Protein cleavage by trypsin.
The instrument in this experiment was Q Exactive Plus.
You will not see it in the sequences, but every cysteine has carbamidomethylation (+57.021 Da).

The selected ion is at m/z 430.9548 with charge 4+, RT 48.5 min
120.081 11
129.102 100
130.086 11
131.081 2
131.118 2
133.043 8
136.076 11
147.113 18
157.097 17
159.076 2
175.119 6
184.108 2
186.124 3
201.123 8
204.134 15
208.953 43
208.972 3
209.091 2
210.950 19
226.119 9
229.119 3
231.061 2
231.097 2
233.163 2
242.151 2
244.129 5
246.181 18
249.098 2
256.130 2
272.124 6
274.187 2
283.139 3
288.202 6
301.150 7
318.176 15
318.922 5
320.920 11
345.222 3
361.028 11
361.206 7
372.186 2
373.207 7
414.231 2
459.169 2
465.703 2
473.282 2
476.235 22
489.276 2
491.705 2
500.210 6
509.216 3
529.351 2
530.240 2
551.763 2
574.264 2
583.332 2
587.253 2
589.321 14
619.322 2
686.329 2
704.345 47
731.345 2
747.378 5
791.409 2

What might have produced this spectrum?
{"DKQEYEHSICINGK": 0.99}

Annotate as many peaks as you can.
129.10  y(1)-H2O
130.09  y(1)-NH3
133.04  Imm-C(cam)
136.08  Imm-Y
147.11  y(1)
186.12  y(2)-H2O
204.13  y(2)
226.12  b(2)-H2O
244.13  b(2)
301.15  y(3)-NH3
318.18  y(3)
372.19  b(3)
414.23  y(4)-NH3
465.70  b(7)²⁺
500.21  b(8)-H2O²⁺
509.22  b(8)²⁺
574.26  y(5)-NH3
791.41  y(7)

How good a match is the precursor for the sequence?
Error in ppm: +0.8 (calculated m/z 430.9544).